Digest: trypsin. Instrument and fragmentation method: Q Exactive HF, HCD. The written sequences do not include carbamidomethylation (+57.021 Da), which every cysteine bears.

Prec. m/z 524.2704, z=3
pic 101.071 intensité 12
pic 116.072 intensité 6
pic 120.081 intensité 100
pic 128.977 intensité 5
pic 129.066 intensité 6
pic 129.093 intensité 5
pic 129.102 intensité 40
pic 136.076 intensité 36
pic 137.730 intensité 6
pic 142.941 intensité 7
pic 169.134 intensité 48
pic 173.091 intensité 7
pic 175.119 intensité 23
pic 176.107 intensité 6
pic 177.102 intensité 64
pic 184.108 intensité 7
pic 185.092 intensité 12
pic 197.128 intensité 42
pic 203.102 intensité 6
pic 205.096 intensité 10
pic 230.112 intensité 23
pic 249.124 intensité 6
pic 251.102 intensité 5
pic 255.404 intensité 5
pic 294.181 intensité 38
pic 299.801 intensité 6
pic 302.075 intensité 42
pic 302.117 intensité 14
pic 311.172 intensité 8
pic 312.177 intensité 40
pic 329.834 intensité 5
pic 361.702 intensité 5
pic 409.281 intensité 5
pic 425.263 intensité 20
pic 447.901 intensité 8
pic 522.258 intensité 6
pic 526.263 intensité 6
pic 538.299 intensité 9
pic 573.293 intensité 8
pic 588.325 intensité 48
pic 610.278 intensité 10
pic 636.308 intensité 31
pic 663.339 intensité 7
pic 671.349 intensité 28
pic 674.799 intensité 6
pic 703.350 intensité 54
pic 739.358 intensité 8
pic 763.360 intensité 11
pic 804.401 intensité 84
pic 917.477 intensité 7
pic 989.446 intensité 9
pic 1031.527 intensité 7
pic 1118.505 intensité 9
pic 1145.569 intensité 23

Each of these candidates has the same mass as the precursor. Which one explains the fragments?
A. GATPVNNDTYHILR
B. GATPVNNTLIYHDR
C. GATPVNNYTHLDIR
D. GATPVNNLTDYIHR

D
Matched b and y ion counts: 8 for A, 9 for B, 8 for C and 13 for D.

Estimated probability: 99%
Assigned peaks: 804.40 y6; 703.35 y5; 169.13 internal PV-CO; 588.33 y4; 197.13 internal PV; 312.18 y2; 136.08 imm(Y); 636.31 b7-H2O; 671.35 y11(2+); 230.11 b3; 1145.57 y9; 175.12 y1; 425.26 y3; 101.07 a2; 538.30 internal PVNNL; 573.29 y9(2+); 311.17 internal PVN; 447.90 y11(3+); 917.48 y7; 173.09 internal AT; 1031.53 y8; 129.07 b2